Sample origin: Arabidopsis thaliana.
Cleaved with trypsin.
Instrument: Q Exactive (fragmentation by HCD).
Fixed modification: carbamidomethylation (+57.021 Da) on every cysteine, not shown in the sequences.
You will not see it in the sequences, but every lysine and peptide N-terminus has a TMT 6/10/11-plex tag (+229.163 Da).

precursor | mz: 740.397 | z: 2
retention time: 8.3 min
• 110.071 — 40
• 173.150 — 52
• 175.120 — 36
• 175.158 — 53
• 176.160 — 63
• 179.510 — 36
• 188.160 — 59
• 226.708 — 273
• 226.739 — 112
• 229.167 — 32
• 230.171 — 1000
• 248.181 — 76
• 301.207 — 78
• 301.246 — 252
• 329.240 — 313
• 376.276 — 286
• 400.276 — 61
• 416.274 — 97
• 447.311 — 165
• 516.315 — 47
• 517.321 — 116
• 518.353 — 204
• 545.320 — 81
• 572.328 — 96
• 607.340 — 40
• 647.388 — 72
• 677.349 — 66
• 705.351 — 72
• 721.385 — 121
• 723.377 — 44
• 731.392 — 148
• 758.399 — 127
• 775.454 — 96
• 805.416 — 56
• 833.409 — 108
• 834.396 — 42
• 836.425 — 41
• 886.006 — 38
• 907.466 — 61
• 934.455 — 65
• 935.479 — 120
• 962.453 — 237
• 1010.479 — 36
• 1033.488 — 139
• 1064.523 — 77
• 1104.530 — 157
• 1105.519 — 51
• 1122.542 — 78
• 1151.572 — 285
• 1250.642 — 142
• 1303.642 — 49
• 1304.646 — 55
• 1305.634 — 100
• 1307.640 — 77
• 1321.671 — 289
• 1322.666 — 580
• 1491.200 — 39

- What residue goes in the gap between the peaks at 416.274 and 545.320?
  Observed 129.046, residue mass 129.043, matched to glutamate (E).

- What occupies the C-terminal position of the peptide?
  It is lysine (K).

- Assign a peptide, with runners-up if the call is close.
  VSECQEAAK - very likely

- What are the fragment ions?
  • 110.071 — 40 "unknown"
• 173.150 — 52 "unknown"
• 175.120 — 36 "unknown"
• 175.158 — 53 "unknown"
• 176.160 — 63 "unknown"
• 179.510 — 36 "unknown"
• 188.160 — 59 "unknown"
• 226.708 — 273 "unknown"
• 226.739 — 112 "unknown"
• 229.167 — 32 "unknown"
• 230.171 — 1000 "tag ion"
• 248.181 — 76 "unknown"
• 301.207 — 78 "unknown"
• 301.246 — 252 "a1"
• 329.240 — 313 "b1"
• 376.276 — 286 "y1"
• 400.276 — 61 "unknown"
• 416.274 — 97 "b2"
• 447.311 — 165 "y2"
• 516.315 — 47 "unknown"
• 517.321 — 116 "a3"
• 518.353 — 204 "y3"
• 545.320 — 81 "b3"
• 572.328 — 96 "unknown"
• 607.340 — 40 "unknown"
• 647.388 — 72 "y4"
• 677.349 — 66 "a4"
• 705.351 — 72 "b4"
• 721.385 — 121 "unknown"
• 723.377 — 44 "unknown"
• 731.392 — 148 "prec-H2O++"
• 758.399 — 127 "unknown"
• 775.454 — 96 "y5"
• 805.416 — 56 "a5"
• 833.409 — 108 "b5"
• 834.396 — 42 "unknown"
• 836.425 — 41 "unknown"
• 886.006 — 38 "unknown"
• 907.466 — 61 "unknown"
• 934.455 — 65 "a6"
• 935.479 — 120 "y6"
• 962.453 — 237 "b6"
• 1010.479 — 36 "unknown"
• 1033.488 — 139 "b7"
• 1064.523 — 77 "y7"
• 1104.530 — 157 "b8"
• 1105.519 — 51 "b8 iso1"
• 1122.542 — 78 "unknown"
• 1151.572 — 285 "y8"
• 1250.642 — 142 "unknown"
• 1303.642 — 49 "unknown"
• 1304.646 — 55 "unknown"
• 1305.634 — 100 "unknown"
• 1307.640 — 77 "unknown"
• 1321.671 — 289 "unknown"
• 1322.666 — 580 "unknown"
• 1491.200 — 39 "unknown"

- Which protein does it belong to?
  Galacturonokinase (GALAK, Q8VYG2), residues 254 to 262; the same sequence is also encoded elsewhere (other genes: 2).

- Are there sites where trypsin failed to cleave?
  No.